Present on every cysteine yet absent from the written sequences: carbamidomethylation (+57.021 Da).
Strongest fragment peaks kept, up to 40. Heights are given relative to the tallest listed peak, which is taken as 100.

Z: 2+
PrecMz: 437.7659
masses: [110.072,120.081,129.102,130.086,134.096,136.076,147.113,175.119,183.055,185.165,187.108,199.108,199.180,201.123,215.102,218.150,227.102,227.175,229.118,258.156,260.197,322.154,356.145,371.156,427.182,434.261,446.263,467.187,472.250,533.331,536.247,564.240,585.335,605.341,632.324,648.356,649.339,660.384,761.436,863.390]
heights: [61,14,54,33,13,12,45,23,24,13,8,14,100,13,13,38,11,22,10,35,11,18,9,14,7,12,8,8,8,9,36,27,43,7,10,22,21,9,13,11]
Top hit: IIDVSSIK
Probability correct: 0.99
PTMs: none | Theoretical neutral mass: 873.5171 Da | Precursor error: +0.1 ppm | Explained intensity: 37% | Backbone bonds with an ion: 6 of 7 | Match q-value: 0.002 | Protein match: Probable oligoribonuclease (LOC118276273, A0A2H1VBG2) | Taxon: Spodoptera frugiperda | Neutral mass: 873.517 Da | Stretches of unproven order: none
Fragment ions: 129.10 (y1-H2O), 130.09 (y1-NH3), 147.11 (y1), 199.18 (a2), 227.18 (b2), 260.20 (y2), 434.26 (y4), 533.33 (y5), 648.36 (y6), 761.44 (y7)

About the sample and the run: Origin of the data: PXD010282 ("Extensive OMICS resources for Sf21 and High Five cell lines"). The study's record names Spodoptera frugiperda and Trichoplusia ni. Recorded for this sample: strain: Sf21; material: cells; extract: tryptic peptides, high pH reversed-phase prefractionated; method: MaxQuant Andromeda peak list, HCD FTMS. Enzymatic digestion was performed using trypsin. Fragment peaks have been charge-reduced to 1+ wherever their charge could be determined.